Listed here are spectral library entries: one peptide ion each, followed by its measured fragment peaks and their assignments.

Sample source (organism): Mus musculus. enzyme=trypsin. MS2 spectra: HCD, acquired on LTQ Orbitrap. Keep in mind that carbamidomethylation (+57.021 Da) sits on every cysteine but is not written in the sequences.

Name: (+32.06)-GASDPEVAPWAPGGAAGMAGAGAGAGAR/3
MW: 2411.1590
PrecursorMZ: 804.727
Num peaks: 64
130.065 11
155.082 14 PG internal
159.092 10 Imm-W
161.123 6 b(2)
175.119 19 y(1)
212.103 35 PGG internal
226.119 7 APG internal
227.103 14 PE internal
229.130 11 y(2)-NH3
238.118 7
255.146 22
256.145 21 PW-CO internal
257.124 8 GGAA internal
283.140 42 APGG internal
284.140 34 PW internal
286.150 7 y(3)-NH3
326.175 31
340.162 6
344.678 7
345.171 7 b(4)-H2O
354.177 24 PGGAA internal
355.177 29 APW internal
357.187 5 y(4)-NH3
359.157 24
363.182 90 b(4)
380.195 8
383.204 8
393.190 5
397.209 23 PEVA internal
411.200 14 PGGAAG internal
431.237 14 y(5)
460.235 6 b(5)
466.242 13
502.277 11 y(6)
542.243 10
559.295 34 y(7)
561.284 10 a(6)
571.268 6 b(6)-H2O
585.251 17
589.277 81 b(6)
613.276 7
630.332 16 y(8)
650.317 15 y(17)^2
660.351 17 a(7)
670.329 11 b(7)-H2O
684.320 11
687.353 79 y(9)
688.348 92 b(7)
741.366 13 b(8)-H2O
755.356 12
756.364 14
758.390 71 y(10)
759.385 100 b(8)
889.433 24 y(11)
946.454 80 y(12)
1017.490 45 y(13)
1042.513 6 b(10)
1088.528 12 y(14)
1113.560 8 b(11)
1145.552 12 y(15)
1202.573 22 y(16)
1281.621 6
1299.624 91 y(17)
1370.654 6 y(18)
Confidence in the match: highly likely

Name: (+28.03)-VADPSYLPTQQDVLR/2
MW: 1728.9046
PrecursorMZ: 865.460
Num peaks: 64
120.080 6
136.075 3 Imm-Y
157.411 4
157.425 2
158.091 3 y(1)-NH3
175.119 11 y(1)
177.102 3
178.197 5
185.091 3 PS internal
199.142 2 b(2)
242.149 5
243.132 5
282.107 3
288.199 3 y(2)
299.442 2
314.172 14 b(3)
330.144 4 PSY-H2O internal
348.156 5 PSY internal
362.693 2
370.691 3
387.273 18 y(3)
402.959 2
455.223 3 PTQQ internal
480.244 4 b(5)-H2O
485.271 3 y(4)-NH3
498.256 7 b(5)
570.252 6 PTQQD internal
611.652 2
630.358 2 y(5)
633.327 2 a(6)
643.306 6 b(6)-H2O
661.309 3 b(6)
669.972 2
726.307 2
758.418 3 y(6)
831.620 2
859.477 3 y(7)
895.480 2
912.455 2
933.368 2
938.505 3 y(8)-H2O
939.501 5 y(8)-NH3
956.518 53 y(8)
1025.365 4
1040.527 2
1069.608 15 y(9)
1129.447 2
1160.274 2
1199.660 3
1232.660 6 y(10)
1240.317 2
1280.321 3
1319.690 4 y(11)
1320.669 2
1354.269 2
1372.719 3
1398.744 5 y(12)-H2O
1416.747 100 y(12)
1529.970 2
1531.776 4 y(13)
1585.797 2 y(14)-NH3
1602.801 22 y(14)
1603.828 10
1737.710 2
Confidence in the match: highly likely

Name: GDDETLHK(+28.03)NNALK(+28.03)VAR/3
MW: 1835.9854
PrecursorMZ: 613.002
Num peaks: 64
110.071 9 Imm-H
127.050 13
145.061 8 a(2)
173.056 25 b(2)
175.119 28 y(1)
217.082 7 DE-CO internal
231.061 6 DD internal
245.077 17 DE internal
270.072 5 b(3)-H2O
277.165 9
288.082 27 b(3)
307.721 5 y(5)^2
328.114 6 DET-H2O internal
343.240 5 y(6)^2
345.222 13 y(3)
346.125 7 DET internal
402.919 23
440.615 15
457.283 13 y(8)^2
468.294 5
474.297 30
500.163 6 b(5)-H2O
501.350 19 y(4)
505.635 6
511.307 29
512.819 5
517.311 28 y(13)^3
518.174 6 b(5)
525.826 7
526.832 9 y(9)-NH3^2
535.346 61 y(9)^2
538.831 5
549.650 5
549.979 8
555.653 33 y(14)^3
569.340 5
573.858 8
576.768 11 b(10)^2
593.995 18 y(15)^3
595.362 17 y(10)-NH3^2
603.875 100 y(10)^2
606.998 16 p-H2O^3
609.368 6
651.905 7 y(11)-NH3^2
660.418 45 y(11)^2
680.926 7
685.474 12 y(6)
702.433 7 y(12)-NH3^2
710.942 51 y(12)^2
746.893 7 b(13)^2
766.459 8 y(13)-H2O^2
766.948 10 y(13)-NH3^2
775.466 18 y(13)^2
799.517 12 y(7)
808.400 7
832.976 21 y(14)^2
896.540 10 y(8)-NH3
913.560 43 y(8)
937.442 12
1069.683 17 y(9)
1070.703 6
1093.571 23
1095.568 20
1097.593 58
Confidence in the match: highly likely